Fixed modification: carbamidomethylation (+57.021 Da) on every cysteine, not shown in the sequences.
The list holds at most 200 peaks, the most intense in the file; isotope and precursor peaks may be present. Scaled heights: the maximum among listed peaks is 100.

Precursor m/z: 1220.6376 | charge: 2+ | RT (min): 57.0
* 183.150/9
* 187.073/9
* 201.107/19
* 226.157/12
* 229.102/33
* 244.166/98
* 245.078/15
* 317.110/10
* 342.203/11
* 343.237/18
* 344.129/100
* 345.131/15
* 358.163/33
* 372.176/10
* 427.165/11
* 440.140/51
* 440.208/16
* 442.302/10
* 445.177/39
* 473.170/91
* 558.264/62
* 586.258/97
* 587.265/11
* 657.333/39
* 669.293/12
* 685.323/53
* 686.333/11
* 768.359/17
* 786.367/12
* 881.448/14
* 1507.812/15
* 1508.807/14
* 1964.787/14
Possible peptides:
* PMDELVTLEEADGGSDILLVVPK (probable, 90%)
Modifications: none
Calculated monoisotopic mass: 2439.2455 Da
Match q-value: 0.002
Source protein: Calcium-binding and coiled-coil domain-containing protein 1 (CALCOCO1, Q9P1Z2)
Organism: Homo sapiens
Order taken from the database: P1-M2, L8-L19, P22-K23
Ions assigned: internal AD = 187.073, a2 = 201.107, y2-H2O = 226.157, b2 = 229.102, y2 = 244.166, internal DE = 245.078, internal DGGS = 317.110, internal ELV = 342.203, y3 = 343.237, b3 = 344.129, b3 iso1 = 345.131, internal DEL = 358.163, internal LEE = 372.176, y4 = 442.302, a4 = 445.177, b4 = 473.170, a5 = 558.264, b5 = 586.258, b5 iso1 = 587.265, a6 = 657.333, b6 = 685.323, b7-H2O = 768.359, b7 = 786.367, b8-H2O = 881.448

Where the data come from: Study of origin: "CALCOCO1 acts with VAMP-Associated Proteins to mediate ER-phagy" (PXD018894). Sample origin: Homo sapiens. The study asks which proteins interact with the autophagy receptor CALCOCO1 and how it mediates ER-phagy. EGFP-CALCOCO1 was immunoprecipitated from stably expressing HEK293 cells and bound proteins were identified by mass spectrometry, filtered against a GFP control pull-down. enzyme=trypsin. Recorded with HCD fragmentation (instrument: Q Exactive).